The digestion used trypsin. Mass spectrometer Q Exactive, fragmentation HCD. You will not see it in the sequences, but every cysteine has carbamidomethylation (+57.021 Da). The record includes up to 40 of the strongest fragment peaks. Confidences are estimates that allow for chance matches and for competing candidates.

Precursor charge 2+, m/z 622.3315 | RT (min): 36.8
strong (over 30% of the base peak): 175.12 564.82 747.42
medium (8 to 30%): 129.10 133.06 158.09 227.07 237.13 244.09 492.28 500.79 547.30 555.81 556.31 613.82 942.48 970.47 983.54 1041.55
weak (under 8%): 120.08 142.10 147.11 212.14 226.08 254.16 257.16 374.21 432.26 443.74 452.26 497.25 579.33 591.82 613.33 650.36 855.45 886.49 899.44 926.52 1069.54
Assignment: DQPRPAFSAVR
Reliability: 99%
Also possible: n/a
PTMs: none | Formula: C54H86N18O16 | Monoisotopic mass: 1242.6469 Da | Precursor error: +1.2 ppm | Share of listed intensity explained: 83% | Bonds covered: 10 of 10 | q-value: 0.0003 | Measured neutral mass: 1242.648 Da | Residues the ladder does not order: none
Peak labels:
* 120.08 = imm. F
* 158.09 = y1-NH3
* 175.12 = y1
* 226.08 = b2-H2O
* 227.07 = b2-NH3
* 244.09 = b2
* 254.16 = internal-PR
* 257.16 = y2-NH3
* 374.21 = y7²⁺
* 432.26 = y4
* 443.74 = y8-NH3²⁺
* 452.26 = y8²⁺
* 492.28 = y9-NH3²⁺
* 497.25 = b4
* 500.79 = y9²⁺
* 555.81 = y10-H2O²⁺
* 556.31 = y10-NH3²⁺
* 564.82 = y10²⁺
* 579.33 = y5
* 613.33 = prec-H2O²⁺
* 613.82 = prec-NH3²⁺
* 650.36 = y6
* 747.42 = y7
* 886.49 = y8-NH3
* 899.44 = b8
* 942.48 = a9
* 970.47 = b9
* 983.54 = y9-NH3
* 1041.55 = a10
* 1069.54 = b10